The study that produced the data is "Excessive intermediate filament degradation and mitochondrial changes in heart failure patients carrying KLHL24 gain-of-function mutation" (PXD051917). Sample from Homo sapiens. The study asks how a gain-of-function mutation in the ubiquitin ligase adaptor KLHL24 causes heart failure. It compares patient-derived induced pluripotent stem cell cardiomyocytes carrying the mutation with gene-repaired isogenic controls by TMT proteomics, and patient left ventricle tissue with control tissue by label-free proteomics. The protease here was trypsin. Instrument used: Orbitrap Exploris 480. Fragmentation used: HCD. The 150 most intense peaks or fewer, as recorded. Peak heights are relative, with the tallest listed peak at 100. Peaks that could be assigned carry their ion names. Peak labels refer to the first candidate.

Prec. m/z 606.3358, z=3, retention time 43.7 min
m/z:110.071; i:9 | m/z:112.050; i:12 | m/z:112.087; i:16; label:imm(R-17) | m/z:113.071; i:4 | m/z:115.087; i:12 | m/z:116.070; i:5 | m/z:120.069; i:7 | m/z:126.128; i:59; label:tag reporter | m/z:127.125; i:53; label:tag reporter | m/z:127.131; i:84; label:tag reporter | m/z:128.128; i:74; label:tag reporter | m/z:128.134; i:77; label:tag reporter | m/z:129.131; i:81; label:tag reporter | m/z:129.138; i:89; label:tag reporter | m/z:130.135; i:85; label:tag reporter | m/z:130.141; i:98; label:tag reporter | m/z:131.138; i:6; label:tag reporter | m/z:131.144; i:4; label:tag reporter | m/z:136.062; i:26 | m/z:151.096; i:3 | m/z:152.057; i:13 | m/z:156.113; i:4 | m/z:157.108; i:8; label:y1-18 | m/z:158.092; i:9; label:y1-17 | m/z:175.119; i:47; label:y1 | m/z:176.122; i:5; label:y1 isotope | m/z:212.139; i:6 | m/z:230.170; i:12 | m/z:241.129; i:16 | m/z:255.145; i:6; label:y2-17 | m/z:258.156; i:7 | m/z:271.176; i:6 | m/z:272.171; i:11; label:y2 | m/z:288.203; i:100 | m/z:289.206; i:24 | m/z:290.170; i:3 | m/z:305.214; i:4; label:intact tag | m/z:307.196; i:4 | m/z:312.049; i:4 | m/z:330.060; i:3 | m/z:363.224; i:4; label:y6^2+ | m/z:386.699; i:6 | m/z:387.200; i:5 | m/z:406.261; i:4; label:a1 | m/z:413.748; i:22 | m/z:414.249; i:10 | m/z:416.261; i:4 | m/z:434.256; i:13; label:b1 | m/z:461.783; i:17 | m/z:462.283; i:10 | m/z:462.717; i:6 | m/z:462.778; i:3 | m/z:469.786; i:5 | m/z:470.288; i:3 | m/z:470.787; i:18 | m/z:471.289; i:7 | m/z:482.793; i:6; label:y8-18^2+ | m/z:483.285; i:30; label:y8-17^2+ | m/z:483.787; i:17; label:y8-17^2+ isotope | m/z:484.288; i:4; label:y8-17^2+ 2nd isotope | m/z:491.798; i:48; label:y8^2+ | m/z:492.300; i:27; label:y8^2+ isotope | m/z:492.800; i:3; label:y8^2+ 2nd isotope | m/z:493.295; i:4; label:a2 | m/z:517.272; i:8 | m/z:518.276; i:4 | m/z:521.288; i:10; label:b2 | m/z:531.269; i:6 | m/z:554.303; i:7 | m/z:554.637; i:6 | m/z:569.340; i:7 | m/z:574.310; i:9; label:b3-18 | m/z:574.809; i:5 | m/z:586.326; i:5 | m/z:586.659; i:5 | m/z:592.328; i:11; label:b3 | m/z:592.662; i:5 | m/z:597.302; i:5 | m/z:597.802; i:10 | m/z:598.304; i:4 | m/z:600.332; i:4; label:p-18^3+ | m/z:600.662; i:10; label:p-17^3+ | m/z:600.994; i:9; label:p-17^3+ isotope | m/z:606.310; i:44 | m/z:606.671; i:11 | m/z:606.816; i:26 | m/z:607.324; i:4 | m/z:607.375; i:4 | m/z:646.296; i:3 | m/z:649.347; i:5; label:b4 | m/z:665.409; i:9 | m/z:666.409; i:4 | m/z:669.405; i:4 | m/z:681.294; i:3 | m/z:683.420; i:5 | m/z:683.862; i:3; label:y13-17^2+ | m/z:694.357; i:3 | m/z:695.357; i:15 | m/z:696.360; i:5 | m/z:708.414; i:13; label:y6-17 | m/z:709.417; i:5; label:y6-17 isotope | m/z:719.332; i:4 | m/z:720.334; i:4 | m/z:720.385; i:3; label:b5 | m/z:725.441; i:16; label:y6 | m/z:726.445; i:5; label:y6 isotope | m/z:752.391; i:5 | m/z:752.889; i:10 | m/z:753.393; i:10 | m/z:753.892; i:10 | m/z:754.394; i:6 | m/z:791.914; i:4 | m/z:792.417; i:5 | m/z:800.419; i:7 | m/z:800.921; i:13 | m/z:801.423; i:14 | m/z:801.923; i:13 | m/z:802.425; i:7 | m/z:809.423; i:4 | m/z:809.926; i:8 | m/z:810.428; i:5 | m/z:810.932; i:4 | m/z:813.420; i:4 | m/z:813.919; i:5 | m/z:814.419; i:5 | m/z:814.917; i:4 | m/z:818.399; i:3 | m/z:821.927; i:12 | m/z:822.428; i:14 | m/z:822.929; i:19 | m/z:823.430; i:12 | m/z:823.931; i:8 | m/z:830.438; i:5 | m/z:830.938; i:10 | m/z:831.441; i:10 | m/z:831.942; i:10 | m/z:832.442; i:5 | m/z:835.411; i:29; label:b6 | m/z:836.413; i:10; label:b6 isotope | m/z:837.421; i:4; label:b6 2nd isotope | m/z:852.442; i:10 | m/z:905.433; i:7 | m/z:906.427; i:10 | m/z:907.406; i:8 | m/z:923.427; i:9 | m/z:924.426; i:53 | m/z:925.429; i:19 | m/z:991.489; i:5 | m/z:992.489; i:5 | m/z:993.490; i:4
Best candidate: [TMTpro]-ESAGADTRPTVRPR
Chance of being right: 99%
Chemical formula: C69[13C]7H130N24[15N]2O25
Precursor error: -1.1 ppm
Explained intensity: 53%
Backbone bonds with an ion: 9 of 13
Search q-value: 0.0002
Protein match: NADH dehydrogenase [ubiquinone] iron-sulfur protein 3, mitochondrial (NDUFS3, O75489)
Residues: 37-50
Protein's organism: Homo sapiens
Order not fixed by the main ion series: T7-R8, P9-R12